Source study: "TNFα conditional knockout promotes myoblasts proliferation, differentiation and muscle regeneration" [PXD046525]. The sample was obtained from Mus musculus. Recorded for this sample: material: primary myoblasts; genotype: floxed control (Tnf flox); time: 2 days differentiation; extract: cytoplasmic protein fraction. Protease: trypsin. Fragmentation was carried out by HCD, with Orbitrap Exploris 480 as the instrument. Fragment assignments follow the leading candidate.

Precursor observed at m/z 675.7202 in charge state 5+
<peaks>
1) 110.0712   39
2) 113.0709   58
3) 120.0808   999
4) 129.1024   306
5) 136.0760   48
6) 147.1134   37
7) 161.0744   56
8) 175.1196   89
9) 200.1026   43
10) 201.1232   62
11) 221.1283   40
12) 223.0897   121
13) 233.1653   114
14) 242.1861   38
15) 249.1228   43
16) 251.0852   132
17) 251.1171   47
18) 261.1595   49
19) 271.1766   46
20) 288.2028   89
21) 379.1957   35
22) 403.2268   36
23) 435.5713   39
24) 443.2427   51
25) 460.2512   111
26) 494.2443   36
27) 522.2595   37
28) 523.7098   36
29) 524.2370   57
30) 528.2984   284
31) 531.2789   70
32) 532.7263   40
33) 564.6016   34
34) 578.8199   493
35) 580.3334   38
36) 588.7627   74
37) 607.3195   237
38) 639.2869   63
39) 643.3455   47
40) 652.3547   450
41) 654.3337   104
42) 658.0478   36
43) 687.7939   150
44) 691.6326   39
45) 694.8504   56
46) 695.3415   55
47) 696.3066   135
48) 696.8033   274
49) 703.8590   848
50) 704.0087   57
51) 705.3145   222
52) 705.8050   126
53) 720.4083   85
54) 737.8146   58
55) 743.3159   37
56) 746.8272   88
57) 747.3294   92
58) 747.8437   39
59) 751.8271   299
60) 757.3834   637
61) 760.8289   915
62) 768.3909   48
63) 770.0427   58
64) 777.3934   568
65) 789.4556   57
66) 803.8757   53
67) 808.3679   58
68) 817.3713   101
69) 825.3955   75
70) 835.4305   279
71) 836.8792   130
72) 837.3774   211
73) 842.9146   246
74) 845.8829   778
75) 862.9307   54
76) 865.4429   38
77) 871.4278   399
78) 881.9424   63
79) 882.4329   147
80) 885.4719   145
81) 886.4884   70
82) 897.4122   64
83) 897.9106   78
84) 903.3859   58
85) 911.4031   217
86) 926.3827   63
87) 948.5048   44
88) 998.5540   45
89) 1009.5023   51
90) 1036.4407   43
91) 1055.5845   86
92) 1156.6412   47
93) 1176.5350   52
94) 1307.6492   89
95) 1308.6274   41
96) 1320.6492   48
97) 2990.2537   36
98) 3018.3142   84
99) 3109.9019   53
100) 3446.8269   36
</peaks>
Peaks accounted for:
* 175.1196 = y1 +R
* 403.2268 = y3 +VE
* 757.3834 = y6 +PEQ
* 379.1957 = y6^2
* 885.4719 = y7 +K
* 443.2427 = y7^2
* 998.5540 = y8 +L
* 1055.5845 = y9 +G
* 528.2984 = y9^2
* 1156.6412 = y10 +T
* 578.8199 = y10^2
* 652.3547 = y11^2 +F
* 703.8590 = y12^2 +C
* 777.3934 = y13^2 +F
* 842.9146 = y14^2 +M
* 871.4278 = y15^2 +G
* 926.3827 = b8
* 588.7627 = b10^2 +HI
* 639.2869 = b11^2 +T
* 696.8033 = b12^2 +D
* 760.8289 = b13^2 +Q
* 817.3713 = b14^2 +I
* 845.8829 = b15^2 +G
* 911.4031 = b16^2 +M
* 1036.4407 = b18^2 +FC
* 643.3455 = y11-18^2
* 694.8504 = y12-18^2
* 695.3415 = y12-17^2
* 768.3909 = y13-18^2
* 523.7098 = b9-17^2
* 687.7939 = b12-18^2
* 751.8271 = b13-18^2
* 808.3679 = b14-18^2
* 836.8792 = b15-18^2
* 837.3774 = b15-17^2
* 221.1283 = internal FT-28
* 223.0897 = internal FC-28
* 242.1861 = internal LK
* 249.1228 = internal FT
* 251.0852 = internal FC
* 110.0712 = immonium H
* 120.0808 = immonium F
Proposed sequence: EGSSHNWQHITDQIGMFCFTGLKPEQVER (prob. 99%)
Elemental formula: C147H220N42O46S2 | Mass error: +1.1 ppm | Matched intensity: 68% | Cleavages seen: 17 of 28 | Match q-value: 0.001 | Source protein: Aspartate aminotransferase, mitochondrial (Got2, P05202)